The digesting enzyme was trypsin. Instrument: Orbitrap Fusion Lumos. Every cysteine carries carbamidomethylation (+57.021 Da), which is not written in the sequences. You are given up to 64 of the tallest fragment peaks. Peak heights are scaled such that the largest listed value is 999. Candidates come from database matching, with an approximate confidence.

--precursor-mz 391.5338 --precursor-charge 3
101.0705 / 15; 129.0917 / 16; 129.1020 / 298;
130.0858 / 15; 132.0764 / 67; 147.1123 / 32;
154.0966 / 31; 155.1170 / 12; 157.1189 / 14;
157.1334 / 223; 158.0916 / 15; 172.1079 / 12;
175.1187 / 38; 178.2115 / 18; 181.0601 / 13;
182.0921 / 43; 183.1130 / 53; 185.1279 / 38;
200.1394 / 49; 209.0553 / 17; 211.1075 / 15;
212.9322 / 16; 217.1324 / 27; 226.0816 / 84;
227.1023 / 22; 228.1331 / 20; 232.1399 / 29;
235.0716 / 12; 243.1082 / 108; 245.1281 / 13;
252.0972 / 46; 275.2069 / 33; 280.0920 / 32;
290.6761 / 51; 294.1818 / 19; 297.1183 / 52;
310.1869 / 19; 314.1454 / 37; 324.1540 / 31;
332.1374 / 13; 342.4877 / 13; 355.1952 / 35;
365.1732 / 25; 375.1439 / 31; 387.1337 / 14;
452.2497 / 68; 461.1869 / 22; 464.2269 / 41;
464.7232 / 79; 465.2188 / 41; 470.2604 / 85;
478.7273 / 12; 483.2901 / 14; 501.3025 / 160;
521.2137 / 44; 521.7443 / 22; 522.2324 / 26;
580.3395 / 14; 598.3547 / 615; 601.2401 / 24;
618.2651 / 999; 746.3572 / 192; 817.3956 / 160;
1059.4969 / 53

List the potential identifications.
INQAKPECGR
ID confidence: very high, 99%

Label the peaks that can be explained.
ion	m/z
y1	175.1187
y2	232.1399
y4	521.2137
y5	618.2651
y6	746.3572
y7	817.3956
y9	1059.4969
b2	228.1331
y1-NH3	158.0916
y3-NH3	375.1439
y5-NH3	601.2401
y6-NH3++	365.1732
y8-H2O++	464.2269
y9-NH3++	521.7443
b2-NH3	211.1075
a2	200.1394
int(PE)	227.1023
int(NQ)	243.1082
int(NQA)	314.1454
int(KPE)	355.1952
int(PEC)	387.1337
immonium Q	101.0705